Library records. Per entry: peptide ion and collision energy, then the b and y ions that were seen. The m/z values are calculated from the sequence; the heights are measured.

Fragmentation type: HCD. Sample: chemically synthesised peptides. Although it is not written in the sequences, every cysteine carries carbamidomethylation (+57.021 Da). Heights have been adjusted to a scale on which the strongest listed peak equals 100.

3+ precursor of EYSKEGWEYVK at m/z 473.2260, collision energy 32
• 147.113; I=100 [y1]
• 205.126; I=3 [y3^2+]
• 246.181; I=68 [y2]
• 293.113; I=30 [b2]
• 362.687; I=3 [y5^2+]
• 409.245; I=75 [y3]
• 508.240; I=2 [b4]
• 519.766; I=26 [y8^2+]
• 538.287; I=81 [y4]
• 563.282; I=50 [y9^2+]
• 644.814; I=4 [y10^2+]
• 694.304; I=1 [b6]
• 724.366; I=12 [y5]
• 781.388; I=30 [y6]
• 880.384; I=5 [b7]
• 910.430; I=42 [y7]
• 1038.526; I=1 [y8]

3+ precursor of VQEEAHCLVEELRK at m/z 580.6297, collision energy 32
• 147.113; I=3 [y1]
• 228.134; I=29 [b2]
• 303.214; I=3 [y2]
• 337.695; I=1 [y5^2+]
• 357.177; I=3 [b3]
• 387.229; I=2 [y6^2+]
• 416.298; I=13 [y3]
• 427.677; I=4 [b7^2+]
• 484.219; I=3 [b8^2+]
• 486.219; I=1 [b4]
• 523.787; I=4 [y8^2+]
• 545.341; I=12 [y4]
• 592.316; I=25 [y9^2+]
• 627.835; I=20 [y10^2+]
• 674.383; I=32 [y5]
• 692.356; I=19 [y11^2+]
• 694.315; I=2 [b6]
• 756.877; I=100 [y12^2+]
• 773.452; I=23 [y6]
• 820.907; I=24 [y13^2+]
• 854.346; I=1 [b7]
• 886.536; I=15 [y7]
• 967.430; I=3 [b8]
• 1046.566; I=23 [y8]
• 1183.625; I=5 [y9]
• 1254.662; I=2 [y10]

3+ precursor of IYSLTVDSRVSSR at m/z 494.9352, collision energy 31
• 175.119; I=3 [y1]
• 277.155; I=7 [b2]
• 346.196; I=19 [y6^2+]
• 364.187; I=2 [b3]
• 403.709; I=1 [y7^2+]
• 453.244; I=2 [y8^2+]
• 503.767; I=11 [y9^2+]
• 560.309; I=9 [y10^2+]
• 603.826; I=100 [y11^2+]
• 685.357; I=31 [y12^2+]

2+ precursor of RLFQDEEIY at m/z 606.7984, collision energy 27
• 182.081; I=34 [y1]
• 270.192; I=2 [b2]
• 295.165; I=9 [y2]
• 395.198; I=3 [b6^2+]
• 417.261; I=4 [b3]
• 459.719; I=3 [b7^2+]
• 545.319; I=7 [b4]
• 660.346; I=8 [b5]
• 789.389; I=15 [b6]
• 918.432; I=100 [b7]
• 1031.516; I=38 [b8]

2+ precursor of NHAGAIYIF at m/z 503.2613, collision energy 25
• 166.086; I=35 [y1]
• 252.109; I=3 [b2]
• 279.170; I=15 [y2]
• 323.146; I=2 [b3]
• 364.180; I=8 [b7^2+]
• 420.722; I=1 [b8^2+]
• 451.205; I=6 [b5]
• 564.289; I=38 [b6]
• 727.352; I=100 [b7]
• 840.436; I=28 [b8]

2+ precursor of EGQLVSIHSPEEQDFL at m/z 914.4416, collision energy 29
• 132.102; I=5 [y1]
• 187.071; I=2 [b2]
• 279.170; I=44 [y2]
• 315.130; I=100 [b3]
• 394.197; I=3 [y3]
• 428.214; I=45 [b4]
• 522.256; I=6 [y4]
• 527.282; I=20 [b5]
• 589.296; I=2 [b11^2+]
• 614.314; I=4 [b6]
• 651.298; I=9 [y5]
• 653.817; I=3 [b12^2+]
• 717.847; I=3 [b13^2+]
• 727.398; I=1 [b7]
• 775.360; I=15 [b14^2+]
• 780.341; I=12 [y6]
• 848.894; I=2 [b15^2+]
• 864.457; I=16 [b8]
• 877.394; I=21 [y7]
• 951.489; I=25 [b9]
• 964.426; I=9 [y8]
• 1048.542; I=2 [b10]
• 1101.485; I=15 [y9]
• 1177.585; I=13 [b11]
• 1214.569; I=5 [y10]
• 1301.601; I=36 [y11]
• 1306.627; I=18 [b12]
• 1400.669; I=17 [y12]
• 1434.686; I=9 [b13]
• 1513.753; I=8 [y13]
• 1549.713; I=22 [b14]

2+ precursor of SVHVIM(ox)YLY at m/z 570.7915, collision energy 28
• 182.081; I=40 [y1]
• 295.165; I=25 [y2]
• 324.167; I=6 [b3]
• 342.181; I=21 [b6^2+]
• 423.235; I=13 [b4]
• 423.713; I=21 [b7^2+]
• 458.229; I=2 [y3]
• 480.255; I=2 [b8^2+]
• 536.319; I=10 [b5]
• 683.354; I=51 [b6]
• 846.418; I=100 [b7]
• 959.502; I=23 [b8]

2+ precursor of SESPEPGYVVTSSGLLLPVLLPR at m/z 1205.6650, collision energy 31
• 175.119; I=4 [y1]
• 217.082; I=8 [b2]
• 272.172; I=32 [y2]
• 304.114; I=9 [b3]
• 385.256; I=17 [y3]
• 401.167; I=5 [b4]
• 498.340; I=11 [y4]
• 530.209; I=8 [b5]
• 597.408; I=3 [y5]
• 684.284; I=4 [b7]
• 694.461; I=100 [y6]
• 807.545; I=30 [y7]
• 847.347; I=13 [b8]
• 920.629; I=21 [y8]
• 941.064; I=19 [y18^2+]
• 946.415; I=11 [b9]
• 1033.713; I=7 [y9]
• 1045.484; I=4 [b10]
• 1054.112; I=5 [y20^2+]
• 1090.735; I=24 [y10]
• 1097.628; I=2 [y21^2+]
• 1146.531; I=2 [b11]
• 1177.767; I=24 [y11]
• 1264.799; I=33 [y12]
• 1365.846; I=59 [y13]
• 1464.915; I=48 [y14]
• 1490.701; I=1 [b15]
• 1563.983; I=28 [y15]
• 1727.047; I=4 [y16]
• 1784.068; I=3 [y17]
• 1881.121; I=17 [y18]

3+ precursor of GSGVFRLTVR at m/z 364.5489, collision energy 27
• 145.061; I=8 [b2]
• 175.119; I=6 [y1]
• 274.187; I=1 [y2]
• 322.714; I=2 [y5^2+]
• 375.235; I=2 [y3]
• 396.248; I=33 [y6^2+]
• 445.782; I=18 [y7^2+]
• 474.293; I=100 [y8^2+]
• 488.319; I=3 [y4]
• 517.809; I=3 [y9^2+]

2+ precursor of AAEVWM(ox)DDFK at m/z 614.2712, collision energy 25
• 143.081; I=47 [b2]
• 147.113; I=6 [y1]
• 272.124; I=68 [b3]
• 294.181; I=14 [y2]
• 371.193; I=18 [b4]
• 409.208; I=4 [y3]
• 429.179; I=20 [y6^2+]
• 478.713; I=8 [y7^2+]
• 524.235; I=13 [y4]
• 543.234; I=9 [y8^2+]
• 557.272; I=4 [b5]
• 578.753; I=6 [y9^2+]
• 671.271; I=27 [y5]
• 704.307; I=2 [b6]
• 857.350; I=100 [y6]
• 934.361; I=2 [b8]
• 956.418; I=43 [y7]
• 1085.461; I=23 [y8]
• 1156.498; I=2 [y9]

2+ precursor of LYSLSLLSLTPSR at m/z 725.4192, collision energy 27
• 175.119; I=2 [y1]
• 277.155; I=26 [b2]
• 359.204; I=28 [y3]
• 364.187; I=31 [b3]
• 460.251; I=26 [y4]
• 477.271; I=4 [b4]
• 564.303; I=6 [b5]
• 573.336; I=17 [y5]
• 587.346; I=2 [y11^2+]
• 660.367; I=71 [y6]
• 668.877; I=7 [y12^2+]
• 677.387; I=8 [b6]
• 773.452; I=64 [y7]
• 790.471; I=6 [b7]
• 877.503; I=1 [b8]
• 886.536; I=32 [y8]
• 973.568; I=100 [y9]
• 990.587; I=1 [b9]
• 1086.652; I=13 [y10]
• 1091.635; I=2 [b10]
• 1173.684; I=43 [y11]
• 1336.747; I=3 [y12]

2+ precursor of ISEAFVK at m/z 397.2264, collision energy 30
• 147.113; I=12 [y1]
• 201.123; I=8 [b2]
• 246.181; I=20 [y2]
• 393.250; I=12 [y3]
• 464.287; I=18 [y4]
• 593.329; I=20 [y5]
• 680.361; I=100 [y6]

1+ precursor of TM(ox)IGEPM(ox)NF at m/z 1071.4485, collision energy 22
• 524.217; I=100 [y4]
• 548.238; I=7 [b5]
• 653.260; I=2 [y5]
• 710.281; I=7 [y6]
• 792.327; I=5 [b7]
• 823.365; I=12 [y7]
• 906.370; I=7 [b8]

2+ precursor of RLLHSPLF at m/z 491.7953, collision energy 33
• 166.086; I=7 [y1]
• 260.671; I=25 [b4^2+]
• 279.170; I=24 [y2]
• 304.187; I=51 [b5^2+]
• 352.714; I=68 [b6^2+]
• 376.223; I=32 [y3]
• 383.277; I=19 [b3]
• 409.256; I=23 [b7^2+]
• 463.255; I=13 [y4]
• 520.335; I=46 [b4]
• 607.367; I=100 [b5]